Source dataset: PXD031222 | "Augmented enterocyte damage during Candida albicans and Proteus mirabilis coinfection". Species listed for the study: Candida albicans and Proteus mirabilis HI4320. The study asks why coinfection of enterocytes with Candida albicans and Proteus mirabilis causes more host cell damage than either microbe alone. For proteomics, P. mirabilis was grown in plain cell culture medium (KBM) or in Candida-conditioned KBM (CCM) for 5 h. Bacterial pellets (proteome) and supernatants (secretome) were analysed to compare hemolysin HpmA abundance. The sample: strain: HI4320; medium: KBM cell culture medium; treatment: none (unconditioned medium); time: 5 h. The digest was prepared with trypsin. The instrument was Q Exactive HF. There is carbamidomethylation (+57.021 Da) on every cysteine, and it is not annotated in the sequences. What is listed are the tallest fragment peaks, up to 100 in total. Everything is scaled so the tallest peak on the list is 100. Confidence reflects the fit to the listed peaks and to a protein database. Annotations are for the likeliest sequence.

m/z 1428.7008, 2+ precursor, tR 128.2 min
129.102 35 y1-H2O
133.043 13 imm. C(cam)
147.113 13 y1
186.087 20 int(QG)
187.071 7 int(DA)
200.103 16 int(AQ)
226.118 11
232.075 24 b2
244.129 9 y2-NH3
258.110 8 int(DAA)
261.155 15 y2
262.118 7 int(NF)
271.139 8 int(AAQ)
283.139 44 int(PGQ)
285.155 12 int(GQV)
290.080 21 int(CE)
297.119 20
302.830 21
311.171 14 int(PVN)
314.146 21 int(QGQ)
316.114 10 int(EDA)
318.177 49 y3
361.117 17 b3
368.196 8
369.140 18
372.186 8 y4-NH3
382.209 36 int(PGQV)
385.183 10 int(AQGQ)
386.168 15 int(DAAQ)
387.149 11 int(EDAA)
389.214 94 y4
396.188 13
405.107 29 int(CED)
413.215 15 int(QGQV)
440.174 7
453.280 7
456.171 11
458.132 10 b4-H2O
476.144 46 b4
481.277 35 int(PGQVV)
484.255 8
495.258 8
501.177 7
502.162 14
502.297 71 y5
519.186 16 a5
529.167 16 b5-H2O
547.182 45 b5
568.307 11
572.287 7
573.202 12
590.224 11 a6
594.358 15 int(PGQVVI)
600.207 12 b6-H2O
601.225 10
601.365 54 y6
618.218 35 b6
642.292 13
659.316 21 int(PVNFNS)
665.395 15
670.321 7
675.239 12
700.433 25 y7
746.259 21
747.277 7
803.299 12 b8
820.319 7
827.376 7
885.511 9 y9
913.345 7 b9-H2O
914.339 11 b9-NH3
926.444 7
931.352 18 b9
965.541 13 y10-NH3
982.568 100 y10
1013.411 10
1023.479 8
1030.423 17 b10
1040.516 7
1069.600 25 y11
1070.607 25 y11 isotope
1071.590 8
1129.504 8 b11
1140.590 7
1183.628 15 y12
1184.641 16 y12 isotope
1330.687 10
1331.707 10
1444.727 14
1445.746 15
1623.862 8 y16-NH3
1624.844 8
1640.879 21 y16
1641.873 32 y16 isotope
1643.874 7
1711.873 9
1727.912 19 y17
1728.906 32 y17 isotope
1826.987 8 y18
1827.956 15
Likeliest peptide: ACEDAAQGQVVSPVNFNSPGQVVIAGNK [98%]
Modifications: only the fixed ones; Intensity explained: 77%; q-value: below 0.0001; Source protein: Malonyl CoA-acyl carrier protein transacylase (fabD, B4ETC8); Location: 146-173; Species: Proteus mirabilis; Observed mass: 2855.387 Da; Order not shown by the fragments: A1-C2, Q7-G8, P13-F16, G20-Q21